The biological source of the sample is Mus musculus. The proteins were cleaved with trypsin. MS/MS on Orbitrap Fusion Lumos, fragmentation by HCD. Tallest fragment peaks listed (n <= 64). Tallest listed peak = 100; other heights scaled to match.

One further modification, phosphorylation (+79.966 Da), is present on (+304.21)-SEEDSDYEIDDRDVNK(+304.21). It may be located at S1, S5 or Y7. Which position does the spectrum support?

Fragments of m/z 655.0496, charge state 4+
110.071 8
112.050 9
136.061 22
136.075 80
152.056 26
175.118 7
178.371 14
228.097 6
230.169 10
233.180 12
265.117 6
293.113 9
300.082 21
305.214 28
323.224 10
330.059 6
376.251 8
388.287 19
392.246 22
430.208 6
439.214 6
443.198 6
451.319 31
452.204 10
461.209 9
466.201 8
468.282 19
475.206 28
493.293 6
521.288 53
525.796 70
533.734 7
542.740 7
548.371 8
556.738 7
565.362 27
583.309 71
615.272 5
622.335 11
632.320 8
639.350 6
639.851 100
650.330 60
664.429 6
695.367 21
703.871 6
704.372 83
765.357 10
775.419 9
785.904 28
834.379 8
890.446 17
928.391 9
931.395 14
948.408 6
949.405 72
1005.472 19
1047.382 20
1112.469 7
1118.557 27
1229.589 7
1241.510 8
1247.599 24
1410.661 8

The modification lies on S5, hence (+304.21)-SEEDS(+79.97)DYEIDDRDVNK(+304.21). y10++ at 785.904 and b6+ at 1047.382 will fit S5 but will not fit Y7. The fragment evidence, b1+ at 392.246, b2+ at 521.288 and b3+ at 650.330, agrees with S5 but not with S1.

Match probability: 0.99
Labelled peaks: 136.075 = imm. Y; 265.117 = int(YE-CO); 293.113 = int(YE); 305.214 = tag ion; 392.246 = b1+; 451.319 = y1+; 468.282 = y5++; 493.293 = a2+; 521.288 = b2+; 525.796 = y6++; 565.362 = y2+; 583.309 = y7++; 622.335 = a3+; 632.320 = b3-H2O+; 639.851 = y8++; 650.330 = b3+; 664.429 = y3+; 695.367 = y9-H2O++; 704.372 = y9++; 765.357 = b4+; 785.904 = y10++; 834.379 = b5-H3PO4+; 928.391 = b13-H3PO4++; 949.405 = b6-H3PO4+; 1047.382 = b6+; 1112.469 = b7-H3PO4+; 1241.510 = b8-H3PO4+